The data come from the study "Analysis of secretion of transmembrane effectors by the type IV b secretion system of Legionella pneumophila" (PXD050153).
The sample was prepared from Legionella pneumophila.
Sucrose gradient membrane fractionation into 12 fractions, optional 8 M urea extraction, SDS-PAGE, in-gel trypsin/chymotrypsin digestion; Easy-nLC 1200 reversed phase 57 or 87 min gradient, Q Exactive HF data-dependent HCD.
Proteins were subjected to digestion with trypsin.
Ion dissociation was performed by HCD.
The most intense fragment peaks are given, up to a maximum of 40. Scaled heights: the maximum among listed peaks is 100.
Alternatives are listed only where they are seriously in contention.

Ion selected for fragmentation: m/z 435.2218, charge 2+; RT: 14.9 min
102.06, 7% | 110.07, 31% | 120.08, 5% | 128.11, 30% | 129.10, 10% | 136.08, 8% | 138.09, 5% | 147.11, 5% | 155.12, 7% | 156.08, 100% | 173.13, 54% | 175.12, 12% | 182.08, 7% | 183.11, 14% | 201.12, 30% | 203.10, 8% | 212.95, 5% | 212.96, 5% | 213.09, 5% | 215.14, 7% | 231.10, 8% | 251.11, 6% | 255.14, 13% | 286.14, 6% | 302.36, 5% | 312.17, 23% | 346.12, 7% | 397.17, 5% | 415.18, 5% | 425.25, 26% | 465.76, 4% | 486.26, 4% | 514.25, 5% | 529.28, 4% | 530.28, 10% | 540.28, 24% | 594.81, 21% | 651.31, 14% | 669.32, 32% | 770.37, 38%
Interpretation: VTEDLGVH (very high)
Formula: C37H60N10O14
Calculated monoisotopic mass: 868.4290 Da
Bonds covered: 7 of 7
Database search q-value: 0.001
Cleavage: one end was not made by the enzyme
Marked peaks:
- y1, 156.08
- y2, 255.14
- y3, 312.17
- y4, 425.25
- y5, 540.28
- y6, 669.32
- y7, 770.37
- b2, 201.12
- y6-H2O, 651.31
- b2-H2O, 183.11
- a2, 173.13
- int(TE-CO), 203.10
- int(TE-H2O), 213.09
- int(TE), 231.10
- int(DLG), 286.14
- int(TED), 346.12
- int(EDLG), 415.18
- imm E, 102.06
- imm H, 110.07